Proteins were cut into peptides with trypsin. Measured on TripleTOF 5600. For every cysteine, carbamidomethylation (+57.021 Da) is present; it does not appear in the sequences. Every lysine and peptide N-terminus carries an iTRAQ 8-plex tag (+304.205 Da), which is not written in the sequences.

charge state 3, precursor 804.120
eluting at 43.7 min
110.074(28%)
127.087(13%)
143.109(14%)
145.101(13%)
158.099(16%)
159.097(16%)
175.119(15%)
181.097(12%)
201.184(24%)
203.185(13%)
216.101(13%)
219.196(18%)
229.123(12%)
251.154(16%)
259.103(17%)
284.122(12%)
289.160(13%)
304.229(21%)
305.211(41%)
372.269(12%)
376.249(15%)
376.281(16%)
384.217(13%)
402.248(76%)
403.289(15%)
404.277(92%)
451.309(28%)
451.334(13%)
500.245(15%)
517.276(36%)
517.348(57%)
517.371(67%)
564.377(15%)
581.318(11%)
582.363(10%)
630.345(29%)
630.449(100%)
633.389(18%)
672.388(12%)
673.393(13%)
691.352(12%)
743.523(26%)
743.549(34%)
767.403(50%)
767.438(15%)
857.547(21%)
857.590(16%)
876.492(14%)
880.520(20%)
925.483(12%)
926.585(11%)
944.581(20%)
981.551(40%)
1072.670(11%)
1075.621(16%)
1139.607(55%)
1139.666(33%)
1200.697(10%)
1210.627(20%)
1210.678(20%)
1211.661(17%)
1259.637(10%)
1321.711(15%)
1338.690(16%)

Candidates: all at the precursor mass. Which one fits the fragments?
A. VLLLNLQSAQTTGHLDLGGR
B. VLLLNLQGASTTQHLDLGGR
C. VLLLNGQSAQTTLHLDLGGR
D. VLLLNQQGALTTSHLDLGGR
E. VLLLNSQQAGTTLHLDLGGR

Option E. The number of matched b and y ions is 13 for A, 12 for B, 13 for C, 12 for D and 16 for E.

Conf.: almost certain, 99%
Fragment assignments: H immonium = 110.074 | y1+ = 175.119 | y3+ = 289.160 | whole tag = 305.211 | a1+ = 376.281 | y7++ = 384.217 | y4+ = 402.248 | b1+ = 404.277 | y5-NH3+ = 500.245 | y5+ = 517.276 | b2+ = 517.371 | y6+ = 630.345 | b3+ = 630.449 | b4+ = 743.523 | y7+ = 767.403 | b5+ = 857.590 | b6-H2O+ = 926.585 | y9+ = 981.551 | b7+ = 1072.670 | y11+ = 1139.607 | y13-NH3+ = 1321.711 | y13+ = 1338.690